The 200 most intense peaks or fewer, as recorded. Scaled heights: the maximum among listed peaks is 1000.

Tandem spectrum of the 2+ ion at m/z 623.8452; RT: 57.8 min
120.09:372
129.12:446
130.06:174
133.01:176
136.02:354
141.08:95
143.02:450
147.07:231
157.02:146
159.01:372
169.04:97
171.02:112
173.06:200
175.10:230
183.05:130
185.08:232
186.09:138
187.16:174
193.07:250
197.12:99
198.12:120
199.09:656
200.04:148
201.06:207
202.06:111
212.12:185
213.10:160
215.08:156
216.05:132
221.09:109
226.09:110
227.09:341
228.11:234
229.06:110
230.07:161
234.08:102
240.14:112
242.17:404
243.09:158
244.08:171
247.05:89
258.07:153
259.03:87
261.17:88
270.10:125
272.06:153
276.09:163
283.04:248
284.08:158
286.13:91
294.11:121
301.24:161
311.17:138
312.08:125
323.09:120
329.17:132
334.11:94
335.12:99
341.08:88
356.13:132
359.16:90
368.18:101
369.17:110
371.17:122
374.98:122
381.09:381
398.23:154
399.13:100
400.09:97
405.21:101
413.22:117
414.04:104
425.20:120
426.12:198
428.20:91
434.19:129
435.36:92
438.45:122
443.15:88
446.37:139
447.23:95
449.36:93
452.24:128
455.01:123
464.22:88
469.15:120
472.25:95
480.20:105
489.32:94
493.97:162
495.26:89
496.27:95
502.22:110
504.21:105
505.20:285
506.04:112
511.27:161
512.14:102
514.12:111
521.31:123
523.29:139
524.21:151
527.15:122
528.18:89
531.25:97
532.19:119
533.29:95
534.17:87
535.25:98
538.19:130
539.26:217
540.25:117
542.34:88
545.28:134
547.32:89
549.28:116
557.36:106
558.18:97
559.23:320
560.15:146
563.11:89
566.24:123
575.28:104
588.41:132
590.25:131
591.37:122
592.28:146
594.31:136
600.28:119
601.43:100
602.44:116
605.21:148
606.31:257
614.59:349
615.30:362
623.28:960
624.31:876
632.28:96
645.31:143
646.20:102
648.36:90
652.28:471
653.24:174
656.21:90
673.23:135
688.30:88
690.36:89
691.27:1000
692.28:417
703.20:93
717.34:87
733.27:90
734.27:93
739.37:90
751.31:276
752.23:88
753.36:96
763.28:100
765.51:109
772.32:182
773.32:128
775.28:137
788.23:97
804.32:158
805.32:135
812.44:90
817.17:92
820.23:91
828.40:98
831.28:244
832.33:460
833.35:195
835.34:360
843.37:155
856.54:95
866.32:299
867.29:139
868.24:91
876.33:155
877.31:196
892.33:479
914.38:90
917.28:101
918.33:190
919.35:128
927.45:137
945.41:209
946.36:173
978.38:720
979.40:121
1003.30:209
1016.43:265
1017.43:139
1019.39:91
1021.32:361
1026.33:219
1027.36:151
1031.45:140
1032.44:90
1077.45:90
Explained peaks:
120.09 → F immonium
129.12 → y(1)-H2O
147.07 → y(1)
294.11 → y(2)
311.17 → b(3)-H2O
329.17 → b(3)
381.09 → y(3)
425.20 → b(4)-H2O
426.12 → b(4)-NH3
443.15 → b(4)
452.24 → y(4)
523.29 → y(5)
538.19 → b(5)-H2O
539.26 → b(5)-NH3
594.31 → y(6)
614.59 → p-H2O²⁺
691.27 → y(7)
692.28 → y(7) isotope
804.32 → y(8)
866.32 → b(9)
867.29 → b(9) isotope
918.33 → y(9)
919.35 → y(9) isotope
1031.45 → y(10)
1032.44 → y(10) isotope
Assignment: QSLNIPAAASFK (near certain, 99%)
Molecular formula: C56H91N15O17 | Error: +3.3 ppm | Intensity explained: 17% | Bonds covered: 10 of 11 | Protein: Bifunctional purine biosynthesis protein ATIC (A0A913XYF0) | Species: Exaiptasia diaphana | Observed mass: 1245.676 Da | Stretches of unproven order: Q1-S2

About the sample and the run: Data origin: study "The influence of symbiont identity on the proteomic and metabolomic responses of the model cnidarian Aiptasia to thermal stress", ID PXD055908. Origin (species): Exaiptasia diaphana. Recorded for this sample: material: host tissue fraction (symbionts removed). Protease used: trypsin. Instrument: Orbitrap Fusion Lumos, HCD. Fragment masses are of low resolution, good to about 0.5 m/z.